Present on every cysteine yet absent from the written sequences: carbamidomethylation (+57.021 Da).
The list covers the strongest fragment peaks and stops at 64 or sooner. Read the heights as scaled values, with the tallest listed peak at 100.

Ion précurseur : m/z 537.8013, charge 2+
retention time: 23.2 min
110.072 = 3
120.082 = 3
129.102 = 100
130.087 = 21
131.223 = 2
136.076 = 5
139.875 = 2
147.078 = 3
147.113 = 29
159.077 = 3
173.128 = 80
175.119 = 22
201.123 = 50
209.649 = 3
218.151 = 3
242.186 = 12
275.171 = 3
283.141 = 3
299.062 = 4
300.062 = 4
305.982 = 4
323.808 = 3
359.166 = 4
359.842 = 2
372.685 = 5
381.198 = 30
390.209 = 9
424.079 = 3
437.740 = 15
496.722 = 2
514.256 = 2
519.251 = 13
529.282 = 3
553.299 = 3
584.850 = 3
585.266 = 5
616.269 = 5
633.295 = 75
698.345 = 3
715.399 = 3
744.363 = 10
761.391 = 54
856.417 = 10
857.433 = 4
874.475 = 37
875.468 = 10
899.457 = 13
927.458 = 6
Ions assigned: 173.128 -> a2 | 175.119 -> y1 | 201.123 -> b2 | 242.186 -> internal-LK | 372.685 -> y6-NH3^2 | 381.198 -> y6^2 | 390.209 -> y3 | 437.740 -> y7^2 | 519.251 -> y4 | 529.282 -> precursor-NH3^2 | 616.269 -> y5-NH3 | 633.295 -> y5 | 744.363 -> y6-NH3 | 761.391 -> y6 | 874.475 -> y7
Proposed peptide: SLLKNENTR (prob. 99%)
Chemical formula: C44H79N15O16 | Monoisotopic mass: 1073.5829 Da | Bond coverage: 6 of 8 | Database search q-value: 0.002

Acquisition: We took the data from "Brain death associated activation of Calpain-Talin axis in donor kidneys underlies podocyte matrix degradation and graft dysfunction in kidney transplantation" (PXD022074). The sample analysed here came from Homo sapiens. Experimental condition: run type: fraction series; material: kidney cortex biopsy, pooled; fraction: gel slice 08. Digested with trypsin. Data acquired on Q Exactive HF.